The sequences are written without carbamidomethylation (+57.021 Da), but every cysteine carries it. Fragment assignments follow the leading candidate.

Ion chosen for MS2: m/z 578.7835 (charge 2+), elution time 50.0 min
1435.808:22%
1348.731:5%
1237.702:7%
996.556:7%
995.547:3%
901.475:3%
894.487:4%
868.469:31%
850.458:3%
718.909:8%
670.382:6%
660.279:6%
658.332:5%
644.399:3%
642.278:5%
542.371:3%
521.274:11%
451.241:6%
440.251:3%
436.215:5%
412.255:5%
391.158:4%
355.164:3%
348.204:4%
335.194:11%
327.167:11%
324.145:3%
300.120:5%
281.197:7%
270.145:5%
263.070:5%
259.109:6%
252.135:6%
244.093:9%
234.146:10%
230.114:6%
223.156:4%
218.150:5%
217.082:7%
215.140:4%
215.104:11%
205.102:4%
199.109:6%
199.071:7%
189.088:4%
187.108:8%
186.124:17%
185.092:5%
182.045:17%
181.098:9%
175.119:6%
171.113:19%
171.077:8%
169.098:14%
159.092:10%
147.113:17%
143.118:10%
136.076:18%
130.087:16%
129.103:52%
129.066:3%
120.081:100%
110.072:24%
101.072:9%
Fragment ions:
147.113  y1 +K
218.150  y2 +A
644.399  y6
894.487  y8 +SY
521.274  y9 2+ +M[+15.9949]
263.070  b2 +DM[+15.9949]
129.103  y1-H2O
130.087  y1-NH3
199.071  b2-CH4SO
136.076  imm Y
Hits:
- DM[+15.9949]SYAELLAK - 0.90
Modified residues: oxidation on M2
Chemical formula: C50H81N11O18S
Intensity explained: 21%
From protein: Large ribosomal subunit protein uL29 (rpmC, A0A0B7GXN8)
Residues: 8-17
Likely co-fragmented peptide: VDTTDQFAPTAGIKPLHWTSK/4 at m/z 579.06, with b2 215.104, y2 234.146, y3 335.194, y5 658.332, y7 868.469, y11 1237.702, y13 1435.808

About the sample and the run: Conditions of this sample: material: cell pellet. Digestion was done with trypsin. The measurements were made on Q Exactive.